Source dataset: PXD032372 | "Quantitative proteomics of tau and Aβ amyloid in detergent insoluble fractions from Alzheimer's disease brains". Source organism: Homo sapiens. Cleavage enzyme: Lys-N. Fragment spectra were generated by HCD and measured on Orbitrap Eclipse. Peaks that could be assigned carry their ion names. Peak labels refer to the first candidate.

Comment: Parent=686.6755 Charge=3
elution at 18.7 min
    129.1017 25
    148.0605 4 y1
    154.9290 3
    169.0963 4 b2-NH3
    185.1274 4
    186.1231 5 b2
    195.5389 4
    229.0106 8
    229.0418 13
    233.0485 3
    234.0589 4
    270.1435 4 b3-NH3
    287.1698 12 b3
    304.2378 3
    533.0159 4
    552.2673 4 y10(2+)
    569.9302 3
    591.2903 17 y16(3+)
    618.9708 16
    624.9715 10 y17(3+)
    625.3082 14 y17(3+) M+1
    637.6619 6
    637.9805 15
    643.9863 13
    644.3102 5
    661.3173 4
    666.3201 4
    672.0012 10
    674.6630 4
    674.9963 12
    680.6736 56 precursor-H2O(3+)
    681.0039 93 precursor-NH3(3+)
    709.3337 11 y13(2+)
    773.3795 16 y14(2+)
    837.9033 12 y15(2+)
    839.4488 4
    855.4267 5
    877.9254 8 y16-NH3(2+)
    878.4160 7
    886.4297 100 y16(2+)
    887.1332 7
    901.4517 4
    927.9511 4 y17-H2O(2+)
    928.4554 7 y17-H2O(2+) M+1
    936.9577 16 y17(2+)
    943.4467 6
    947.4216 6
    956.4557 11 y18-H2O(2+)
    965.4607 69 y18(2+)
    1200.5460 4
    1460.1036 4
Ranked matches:
1. KGTPEKANERAGLREGSEE 90%
PTMs: none
Elemental formula: C83H140N28O33
Monoisotopic mass: 2057.0138 Da
Precursor mass error: -4.4 ppm
Intensity explained: 70%
Neutral mass: 2057.005 Da
Residues whose order the peaks leave open: A7-E9, R10-E18